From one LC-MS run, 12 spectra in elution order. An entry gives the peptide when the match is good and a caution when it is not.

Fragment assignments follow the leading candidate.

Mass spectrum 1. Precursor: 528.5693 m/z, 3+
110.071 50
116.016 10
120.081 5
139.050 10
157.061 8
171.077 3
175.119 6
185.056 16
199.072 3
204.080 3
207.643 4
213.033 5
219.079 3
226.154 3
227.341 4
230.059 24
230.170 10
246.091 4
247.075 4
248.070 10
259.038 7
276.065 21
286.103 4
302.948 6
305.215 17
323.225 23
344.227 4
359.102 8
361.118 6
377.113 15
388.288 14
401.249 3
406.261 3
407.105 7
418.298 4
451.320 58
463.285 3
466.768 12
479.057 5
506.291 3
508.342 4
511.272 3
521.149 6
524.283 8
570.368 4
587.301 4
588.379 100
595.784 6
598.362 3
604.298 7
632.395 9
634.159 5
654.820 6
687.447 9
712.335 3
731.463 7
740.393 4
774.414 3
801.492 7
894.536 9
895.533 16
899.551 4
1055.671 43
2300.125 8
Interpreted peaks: 451.320 = y1 | 588.379 = y2 | 687.447 = y3 | 344.227 = y3++ | 801.492 = y4 | 401.249 = y4++ | 466.768 = y5++ | 524.283 = y6++ | 604.298 = y7++ | 654.820 = y8++ | 712.335 = y9++ | 276.065 = b2 | 377.113 = b3 | 570.368 = y2-H2O | 595.784 = y7-NH3++ | 359.102 = b3-H2O | 634.159 = b5-H2O | 248.070 = a2 | 219.079 = internal DM-CO | 246.091 = internal MN | 247.075 = internal DM | 361.118 = internal DMN | 407.105 = internal C(cam)DM | 521.149 = internal C(cam)DMN | 110.071 = imm(H) | 305.215 = whole tag
Interpretation: C(cam)DTC(cam)DMNVHK(tmtpro) (prob. 99%)

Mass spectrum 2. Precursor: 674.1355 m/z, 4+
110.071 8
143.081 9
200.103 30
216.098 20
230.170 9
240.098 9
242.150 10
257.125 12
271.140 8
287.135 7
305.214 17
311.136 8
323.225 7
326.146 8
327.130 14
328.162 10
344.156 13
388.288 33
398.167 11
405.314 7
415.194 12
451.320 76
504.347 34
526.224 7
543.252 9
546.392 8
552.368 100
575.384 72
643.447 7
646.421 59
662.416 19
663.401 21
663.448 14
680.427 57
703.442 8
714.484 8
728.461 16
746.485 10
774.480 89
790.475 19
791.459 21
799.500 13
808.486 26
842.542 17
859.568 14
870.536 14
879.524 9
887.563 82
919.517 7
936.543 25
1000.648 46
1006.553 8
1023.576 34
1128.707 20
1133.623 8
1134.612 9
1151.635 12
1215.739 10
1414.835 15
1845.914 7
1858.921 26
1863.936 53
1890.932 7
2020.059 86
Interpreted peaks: 451.320 = y1 | 552.368 = y2 | 680.427 = y3 | 808.486 = y4 | 879.524 = y5 | 936.543 = y6 | 1023.576 = y7 | 1151.635 = y8 | 504.347 = b2 | 575.384 = b3 | 646.421 = b4 | 774.480 = b5 | 887.563 = b6 | 1000.648 = b7 | 1128.707 = b8 | 1215.739 = b9 | 1414.835 = b11 | 662.416 = y3-H2O | 663.401 = y3-NH3 | 790.475 = y4-H2O | 791.459 = y4-NH3 | 919.517 = y6-NH3 | 1006.553 = y7-NH3 | 1133.623 = y8-H2O | 1134.612 = y8-NH3 | 870.536 = b6-NH3 | 405.314 = a1 | 746.485 = a5 | 859.568 = a6 | 143.081 = internal AA | 200.103 = internal AQ | 216.098 = internal QS | 242.150 = internal QL | 257.125 = internal QQ | 271.140 = internal AAQ | 287.135 = internal SQA | 326.146 = internal QSQ-H2O | 328.162 = internal QAQ | 344.156 = internal QSQ | 415.194 = internal QSQA | 305.214 = whole tag
Interpretation: K(tmtpro)AAAQLLQSQAQQSGAQQTK(tmtpro) (prob. 98%)

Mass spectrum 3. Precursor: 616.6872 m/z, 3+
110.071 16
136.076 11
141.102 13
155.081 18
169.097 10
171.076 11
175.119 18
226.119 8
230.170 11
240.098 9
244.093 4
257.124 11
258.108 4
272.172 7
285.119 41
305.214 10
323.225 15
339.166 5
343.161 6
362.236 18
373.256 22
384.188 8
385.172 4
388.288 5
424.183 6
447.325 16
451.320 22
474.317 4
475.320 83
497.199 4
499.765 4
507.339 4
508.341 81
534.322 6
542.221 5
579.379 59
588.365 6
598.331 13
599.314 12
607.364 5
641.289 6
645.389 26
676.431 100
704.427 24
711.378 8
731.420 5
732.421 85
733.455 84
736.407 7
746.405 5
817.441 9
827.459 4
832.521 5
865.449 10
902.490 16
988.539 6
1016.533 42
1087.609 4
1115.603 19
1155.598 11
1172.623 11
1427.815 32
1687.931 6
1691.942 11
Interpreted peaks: 451.320 = y1 | 508.341 = y2 | 579.379 = y3 | 676.431 = y4 | 733.455 = y5 | 832.521 = y6 | 362.236 = b1 | 475.320 = b2 | 588.365 = b3 | 645.389 = b4 | 732.421 = b5 | 902.490 = b7 | 1016.533 = b8 | 1115.603 = b9 | 1172.623 = b10 | 827.459 = b6-H2O | 1155.598 = b10-NH3 | 447.325 = a2 | 704.427 = a5 | 988.539 = a8 | 1087.609 = a9 | 141.102 = internal PA-CO | 155.081 = internal GP | 169.097 = internal PA | 171.076 = internal P(ox)G | 226.119 = internal GPA | 240.098 = internal P(ox)GS-H2O | 258.108 = internal P(ox)GS | 285.119 = internal P(ox)GN | 384.188 = internal P(ox)GNV | 542.221 = internal P(ox)GSP(ox)GN | 305.214 = whole tag
Interpretation: (tmtpro)-GLP(ox)GSP(ox)GNVGPAGK(tmtpro) (prob. 75%); else something unlisted (prob. 25%)

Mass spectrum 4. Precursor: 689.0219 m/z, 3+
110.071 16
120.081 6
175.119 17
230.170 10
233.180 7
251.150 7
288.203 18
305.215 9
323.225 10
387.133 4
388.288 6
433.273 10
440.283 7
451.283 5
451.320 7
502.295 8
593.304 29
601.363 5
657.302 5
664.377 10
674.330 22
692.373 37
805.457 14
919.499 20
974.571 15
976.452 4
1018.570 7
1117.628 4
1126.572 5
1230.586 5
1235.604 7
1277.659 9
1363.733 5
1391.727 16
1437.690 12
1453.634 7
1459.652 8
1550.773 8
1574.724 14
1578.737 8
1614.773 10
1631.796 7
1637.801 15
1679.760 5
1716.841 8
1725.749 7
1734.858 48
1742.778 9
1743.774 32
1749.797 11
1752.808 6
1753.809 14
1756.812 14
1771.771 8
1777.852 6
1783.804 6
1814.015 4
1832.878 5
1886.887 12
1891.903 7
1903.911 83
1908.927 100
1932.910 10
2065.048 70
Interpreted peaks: 175.119 = y1 | 288.203 = y2 | 674.330 = y5 | 1631.796 = y9 | 1391.727 = b5 | 1777.852 = b8 | 657.302 = y5-NH3 | 1614.773 = y9-NH3 | 1363.733 = a5 | 2065.048 = parent | 120.081 = imm(F) | 305.215 = whole tag
Interpretation: (tmtpro)-EW(diox)C(cam)FK(tmtpro)PC(cam)EIR (prob. 40%); else something unlisted (prob. 60%)

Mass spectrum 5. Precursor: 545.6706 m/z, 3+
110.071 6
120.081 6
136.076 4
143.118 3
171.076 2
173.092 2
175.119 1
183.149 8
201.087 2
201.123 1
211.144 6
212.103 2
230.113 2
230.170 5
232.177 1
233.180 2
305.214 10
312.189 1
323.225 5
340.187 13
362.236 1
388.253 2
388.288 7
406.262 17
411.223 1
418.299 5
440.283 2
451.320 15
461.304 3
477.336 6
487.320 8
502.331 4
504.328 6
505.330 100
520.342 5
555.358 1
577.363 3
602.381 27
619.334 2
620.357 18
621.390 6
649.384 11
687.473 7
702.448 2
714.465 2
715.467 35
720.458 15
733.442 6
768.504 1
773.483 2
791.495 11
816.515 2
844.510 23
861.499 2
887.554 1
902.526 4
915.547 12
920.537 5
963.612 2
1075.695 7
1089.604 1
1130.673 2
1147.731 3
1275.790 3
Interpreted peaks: 451.320 = y1 | 520.342 = y2 | 621.390 = y3 | 720.458 = y4 | 791.495 = y5 | 920.537 = y6 | 1130.673 = y8 | 406.262 = b1 | 505.330 = b2 | 602.381 = b3 | 715.467 = b4 | 844.510 = b5 | 915.547 = b6 | 502.331 = y2-H2O | 702.448 = y4-H2O | 773.483 = y5-H2O | 902.526 = y6-H2O | 487.320 = b2-H2O | 477.336 = a2 | 687.473 = a4 | 816.515 = a5 | 887.554 = a6 | 171.076 = internal TS(-h2o) | 173.092 = internal EA-CO | 183.149 = internal PI-CO | 201.087 = internal EA | 201.123 = internal VT | 211.144 = internal PI | 340.187 = internal PIE | 411.223 = internal PIEA | 305.214 = whole tag
Interpretation: (tmtpro)-TVPIEAVTS(-h2o)K(tmtpro) (prob. 90%)

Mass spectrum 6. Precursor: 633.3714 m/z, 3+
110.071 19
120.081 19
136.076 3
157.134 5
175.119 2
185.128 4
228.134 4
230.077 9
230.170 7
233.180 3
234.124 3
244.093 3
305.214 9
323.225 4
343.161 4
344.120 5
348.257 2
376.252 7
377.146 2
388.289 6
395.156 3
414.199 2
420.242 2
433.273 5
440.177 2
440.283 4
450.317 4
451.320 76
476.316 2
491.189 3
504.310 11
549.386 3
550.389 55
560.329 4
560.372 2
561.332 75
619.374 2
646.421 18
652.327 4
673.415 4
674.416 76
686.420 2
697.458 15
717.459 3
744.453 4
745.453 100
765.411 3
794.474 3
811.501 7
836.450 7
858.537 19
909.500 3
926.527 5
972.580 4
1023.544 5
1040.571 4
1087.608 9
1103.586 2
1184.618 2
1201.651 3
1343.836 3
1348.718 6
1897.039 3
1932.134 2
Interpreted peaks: 451.320 = y1 | 550.389 = y2 | 697.458 = y3 | 811.501 = y4 | 926.527 = y5 | 1040.571 = y6 | 376.252 = b1 | 433.273 = b2 | 504.310 = b3 | 561.332 = b4 | 674.416 = b5 | 745.453 = b6 | 858.537 = b7 | 972.580 = b8 | 1087.608 = b9 | 1201.651 = b10 | 1348.718 = b11 | 794.474 = y4-NH3 | 909.500 = y5-NH3 | 1023.544 = y6-NH3 | 1184.618 = b10-NH3 | 348.257 = a1 | 476.316 = a3 | 646.421 = a5 | 717.459 = a6 | 157.134 = internal IA-CO | 185.128 = internal IA | 228.134 = internal LN | 230.077 = internal ND | 343.161 = internal LND | 344.120 = internal NDN | 377.146 = internal DNF | 414.199 = internal ALND | 491.189 = internal NDNF | 120.081 = imm(F) | 305.214 = whole tag
Interpretation: (tmtpro)-AGAGIALNDNFVK(tmtpro) (prob. 99%)

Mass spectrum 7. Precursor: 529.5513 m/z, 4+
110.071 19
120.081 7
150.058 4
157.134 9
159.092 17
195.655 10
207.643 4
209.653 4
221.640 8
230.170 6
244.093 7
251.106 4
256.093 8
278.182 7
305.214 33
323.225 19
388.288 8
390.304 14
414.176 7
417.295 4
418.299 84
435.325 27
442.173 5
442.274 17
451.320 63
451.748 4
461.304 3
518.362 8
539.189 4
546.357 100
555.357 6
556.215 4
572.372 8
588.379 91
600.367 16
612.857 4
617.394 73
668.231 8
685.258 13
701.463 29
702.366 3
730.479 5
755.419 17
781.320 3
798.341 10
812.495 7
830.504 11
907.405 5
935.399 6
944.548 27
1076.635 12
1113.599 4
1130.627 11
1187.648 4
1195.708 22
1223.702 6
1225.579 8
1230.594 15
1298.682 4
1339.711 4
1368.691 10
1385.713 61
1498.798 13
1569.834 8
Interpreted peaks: 451.320 = y1 | 588.379 = y2 | 701.463 = y3 | 830.504 = y4 | 944.548 = y5 | 1130.627 = y6 | 1187.648 = y7 | 1385.713 = y9 | 1498.798 = y10 | 1569.834 = y11 | 418.299 = b1 | 546.357 = b2 | 617.394 = b3 | 730.479 = b4 | 812.495 = y4-H2O | 1113.599 = y6-NH3 | 1368.691 = y9-NH3 | 600.367 = b3-NH3 | 390.304 = a1 | 518.362 = a2 | 244.093 = internal NE | 256.093 = internal DT(-h2o)G | 442.173 = internal DT(-h2o)GW | 110.071 = imm(H) | 159.092 = imm(W) | 305.214 = whole tag
Interpretation: (tmtpro)-LQALDT(-h2o)GWNELHK(tmtpro) (prob. 50%); else (tmtpro)-LQALD(-h2o)TGWNELHK(tmtpro) (prob. 40%)
The fragments leave the site open.

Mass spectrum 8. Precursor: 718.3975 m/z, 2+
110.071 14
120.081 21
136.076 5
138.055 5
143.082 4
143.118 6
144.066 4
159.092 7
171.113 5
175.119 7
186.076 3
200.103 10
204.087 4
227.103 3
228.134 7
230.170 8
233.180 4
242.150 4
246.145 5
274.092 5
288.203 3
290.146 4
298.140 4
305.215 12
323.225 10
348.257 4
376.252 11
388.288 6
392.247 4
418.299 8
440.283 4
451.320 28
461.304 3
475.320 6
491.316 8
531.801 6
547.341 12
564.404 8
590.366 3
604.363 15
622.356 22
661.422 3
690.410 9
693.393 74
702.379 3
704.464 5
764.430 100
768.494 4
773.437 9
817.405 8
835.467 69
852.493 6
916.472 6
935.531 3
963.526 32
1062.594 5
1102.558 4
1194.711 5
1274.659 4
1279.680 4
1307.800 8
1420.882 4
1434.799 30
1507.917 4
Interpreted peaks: 246.145 = y2 | 392.247 = b1 | 491.316 = b2 | 622.356 = b3 | 693.393 = b4 | 764.430 = b5 | 835.467 = b6 | 963.526 = b7 | 1062.594 = b8 | 228.134 = y2-H2O | 935.531 = a7 | 143.082 = internal AA | 143.118 = internal VA-CO | 171.113 = internal VA | 200.103 = internal AQ | 242.150 = internal AGL | 305.215 = whole tag
Interpretation: (tmtpro)-SVMAAAQVAGLN (prob. 99%)

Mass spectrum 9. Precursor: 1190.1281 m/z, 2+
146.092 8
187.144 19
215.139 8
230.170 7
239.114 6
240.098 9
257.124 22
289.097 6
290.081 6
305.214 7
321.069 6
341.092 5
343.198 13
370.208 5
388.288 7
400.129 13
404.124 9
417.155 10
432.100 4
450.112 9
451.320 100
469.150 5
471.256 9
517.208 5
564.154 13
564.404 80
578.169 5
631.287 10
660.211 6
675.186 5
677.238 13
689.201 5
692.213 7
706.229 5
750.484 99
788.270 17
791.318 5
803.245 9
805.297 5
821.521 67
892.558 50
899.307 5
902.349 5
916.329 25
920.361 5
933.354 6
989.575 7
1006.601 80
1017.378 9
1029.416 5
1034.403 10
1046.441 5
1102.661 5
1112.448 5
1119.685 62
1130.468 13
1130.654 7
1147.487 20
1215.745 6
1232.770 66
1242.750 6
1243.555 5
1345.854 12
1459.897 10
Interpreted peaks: 451.320 = y1 | 564.404 = y2 | 750.484 = y3 | 821.521 = y4 | 892.558 = y5 | 1006.601 = y6 | 1119.685 = y7 | 1232.770 = y8 | 1345.854 = y9 | 1459.897 = y10 | 215.139 = b2 | 343.198 = b3 | 471.256 = b4 | 631.287 = b5 | 791.318 = b6 | 920.361 = b7 | 1034.403 = b8 | 1147.487 = b9 | 989.575 = y6-NH3 | 1102.661 = y7-NH3 | 1215.745 = y8-NH3 | 902.349 = b7-H2O | 1017.378 = b8-NH3 | 1130.468 = b9-NH3 | 1243.555 = b10-NH3 | 187.144 = a2 | 257.124 = internal QQ | 289.097 = internal QC(cam) | 290.081 = internal C(cam)E | 321.069 = internal C(cam)C(cam) | 370.208 = internal IQQ | 404.124 = internal C(cam)EN | 417.155 = internal QQC(cam) | 432.100 = internal C(cam)C(cam)E-H2O | 450.112 = internal C(cam)C(cam)E | 517.208 = internal C(cam)ENI | 564.154 = internal C(cam)C(cam)EN | 578.169 = internal QC(cam)C(cam)E | 305.214 = whole tag
Interpretation: TIQQC(cam)C(cam)ENILLNAAWLK(tmtpro) (prob. 99%)

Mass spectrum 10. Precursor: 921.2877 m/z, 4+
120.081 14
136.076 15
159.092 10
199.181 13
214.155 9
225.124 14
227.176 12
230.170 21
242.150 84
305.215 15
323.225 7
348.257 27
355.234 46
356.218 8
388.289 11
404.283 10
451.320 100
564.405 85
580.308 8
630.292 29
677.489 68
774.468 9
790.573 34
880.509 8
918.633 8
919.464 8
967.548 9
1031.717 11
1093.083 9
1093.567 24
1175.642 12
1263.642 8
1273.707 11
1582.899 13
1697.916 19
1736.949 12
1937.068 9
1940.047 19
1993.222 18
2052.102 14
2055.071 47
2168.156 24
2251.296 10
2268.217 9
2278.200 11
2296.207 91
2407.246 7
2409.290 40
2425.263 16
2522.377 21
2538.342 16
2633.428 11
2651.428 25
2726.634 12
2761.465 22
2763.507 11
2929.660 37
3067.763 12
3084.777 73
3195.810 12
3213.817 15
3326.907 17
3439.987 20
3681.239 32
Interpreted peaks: 451.320 = y1 | 564.405 = y2 | 677.489 = y3 | 790.573 = y4 | 918.633 = y5 | 1031.717 = y6 | 1993.222 = y12 | 2726.634 = y15 | 242.150 = b2 | 355.234 = b3 | 2651.428 = b17 | 3067.763 = y18-H2O | 225.124 = b2-NH3 | 2633.428 = b17-H2O | 3213.817 = b22-H2O | 214.155 = a2 | 356.218 = internal LLE | 1093.567 = internal PFDK(tmtpro)WD | 120.081 = imm(F) | 159.092 = imm(W) | 305.215 = whole tag
Interpretation: LQLLEPFDK(tmtpro)WDGK(tmtpro)DLEDLQILIK(tmtpro) (prob. 90%)

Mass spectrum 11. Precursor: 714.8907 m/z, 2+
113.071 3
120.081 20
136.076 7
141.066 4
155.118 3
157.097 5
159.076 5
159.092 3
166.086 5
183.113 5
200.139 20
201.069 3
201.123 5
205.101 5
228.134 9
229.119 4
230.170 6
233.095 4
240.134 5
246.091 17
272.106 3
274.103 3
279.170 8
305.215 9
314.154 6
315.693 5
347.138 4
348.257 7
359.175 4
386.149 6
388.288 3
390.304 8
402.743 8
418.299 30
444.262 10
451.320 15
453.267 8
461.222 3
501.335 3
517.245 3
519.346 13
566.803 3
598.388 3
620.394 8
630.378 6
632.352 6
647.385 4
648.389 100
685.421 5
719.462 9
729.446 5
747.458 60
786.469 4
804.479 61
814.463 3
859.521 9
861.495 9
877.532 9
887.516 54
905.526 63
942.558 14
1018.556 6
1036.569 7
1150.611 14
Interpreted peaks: 166.086 = y1 | 279.170 = y2 | 418.299 = b1 | 519.346 = b2 | 648.389 = b3 | 747.458 = b4 | 804.479 = b5 | 905.526 = b6 | 1036.569 = b7 | 1150.611 = b8 | 501.335 = b2-H2O | 630.378 = b3-H2O | 729.446 = b4-H2O | 786.469 = b5-H2O | 887.516 = b6-H2O | 1018.556 = b7-H2O | 390.304 = a1 | 620.394 = a3 | 719.462 = a4 | 877.532 = a6 | 141.066 = internal GT-H2O | 157.097 = internal VG | 159.076 = internal GT | 200.139 = internal NL-CO | 201.123 = internal EV-CO | 205.101 = internal TM-CO | 228.134 = internal NL | 229.119 = internal EV | 233.095 = internal TM | 246.091 = internal MN | 347.138 = internal TMN | 359.175 = internal MNL | 120.081 = imm(F) | 305.215 = whole tag
Interpretation: (tmtpro)-ITEVGTMNLF (prob. 95%)

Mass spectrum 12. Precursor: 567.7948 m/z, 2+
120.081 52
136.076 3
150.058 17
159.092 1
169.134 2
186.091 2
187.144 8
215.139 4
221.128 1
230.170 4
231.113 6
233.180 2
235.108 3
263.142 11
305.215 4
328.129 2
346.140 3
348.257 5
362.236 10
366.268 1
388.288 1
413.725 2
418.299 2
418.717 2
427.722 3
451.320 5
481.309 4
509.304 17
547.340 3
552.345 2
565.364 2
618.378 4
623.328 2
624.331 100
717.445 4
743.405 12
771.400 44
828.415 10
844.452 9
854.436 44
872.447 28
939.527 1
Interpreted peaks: 150.058 = y1 | 263.142 = y2 | 362.236 = b1 | 509.304 = b2 | 624.331 = b3 | 771.400 = b4 | 872.447 = b5 | 854.436 = b5-H2O | 481.309 = a2 | 743.405 = a4 | 844.452 = a5 | 187.144 = internal TL-CO | 215.139 = internal TL | 120.081 = imm(F) | 305.215 = whole tag
Interpretation: (tmtpro)-GFDFTLM (prob. 99%)

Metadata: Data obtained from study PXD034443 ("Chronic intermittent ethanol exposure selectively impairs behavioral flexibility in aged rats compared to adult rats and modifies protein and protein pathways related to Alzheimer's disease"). Organism(s): Rattus norvegicus. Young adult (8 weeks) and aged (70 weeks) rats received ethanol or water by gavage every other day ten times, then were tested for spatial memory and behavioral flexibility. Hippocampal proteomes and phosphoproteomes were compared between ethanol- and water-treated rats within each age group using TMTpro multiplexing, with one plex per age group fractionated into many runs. Sample details: material: hippocampus; time: young adult (8 weeks old at start); tmt mix: ethanol gavage and water gavage rats; fraction: 7. The sample was digested using trypsin. Acquired on Q Exactive HF.